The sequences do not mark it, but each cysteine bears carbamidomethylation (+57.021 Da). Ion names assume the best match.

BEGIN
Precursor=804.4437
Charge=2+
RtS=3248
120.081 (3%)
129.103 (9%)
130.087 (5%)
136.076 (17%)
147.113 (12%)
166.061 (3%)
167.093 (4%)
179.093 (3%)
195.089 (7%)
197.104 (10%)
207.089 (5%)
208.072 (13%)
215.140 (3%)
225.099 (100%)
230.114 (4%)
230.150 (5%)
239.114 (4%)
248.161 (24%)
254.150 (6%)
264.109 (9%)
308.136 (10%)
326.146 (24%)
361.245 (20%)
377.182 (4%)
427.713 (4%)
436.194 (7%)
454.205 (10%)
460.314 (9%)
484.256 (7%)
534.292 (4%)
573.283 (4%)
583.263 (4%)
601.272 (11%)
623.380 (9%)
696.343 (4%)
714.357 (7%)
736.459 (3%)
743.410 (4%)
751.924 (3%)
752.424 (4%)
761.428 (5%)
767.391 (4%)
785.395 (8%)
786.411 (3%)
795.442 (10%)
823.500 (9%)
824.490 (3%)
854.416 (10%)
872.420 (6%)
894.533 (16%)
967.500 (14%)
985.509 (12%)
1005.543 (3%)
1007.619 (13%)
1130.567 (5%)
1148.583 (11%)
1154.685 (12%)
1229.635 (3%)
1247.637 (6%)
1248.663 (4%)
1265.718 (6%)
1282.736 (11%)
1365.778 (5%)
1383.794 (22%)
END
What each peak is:
147.113 y1
248.161 y2
361.245 y3
460.314 y4
623.380 y5
736.459 y6
823.500 y7
894.533 y8
1007.619 y9
1154.685 y10
1282.736 y11
1383.794 y12
225.099 b2
326.146 b3
454.205 b4
601.272 b5
714.357 b6
785.395 b7
872.420 b8
985.509 b9
1148.583 b10
1247.637 b11
129.103 y1-H2O
130.087 y1-NH3
230.150 y2-H2O
1265.718 y11-NH3
1365.778 y12-H2O
751.924 y13-H2O++
752.424 y13-NH3++
207.089 b2-H2O
308.136 b3-H2O
436.194 b4-H2O
583.263 b5-H2O
696.343 b6-H2O
767.391 b7-H2O
854.416 b8-H2O
427.713 b8-H2O++
967.500 b9-H2O
484.256 b9-H2O++
1130.567 b10-H2O
1229.635 b11-H2O
197.104 a2
573.283 a5
795.442 prec-H2O++
215.140 LT internal
230.114 TQ internal
239.114 HT internal
377.182 TQF internal
120.081 imm. F
136.076 imm. Y
Peptide matches:
1. SHTQFLASLYVLTK, near certain
Modified residues: none
Formula: C75H118N18O21
Calculated mass: 1606.8719 Da
Mass error: +0.6 ppm
Matched intensity: 89%
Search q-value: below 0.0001
Protein: Elongation factor Tu (FUG_LOCUS122190, A0A2H3HLZ4)
Position in protein: 347-360
Taxon: Gibberella zeae
Measured neutral mass: 1606.873 Da
Order not shown by the fragments: S1-H2

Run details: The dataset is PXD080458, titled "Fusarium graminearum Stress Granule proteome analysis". Origin (species): Fusarium graminearum. Conditions of this sample: extract: stress granule-enriched fraction. Proteolysis was carried out with trypsin. Measurements were performed with Q Exactive as the instrument.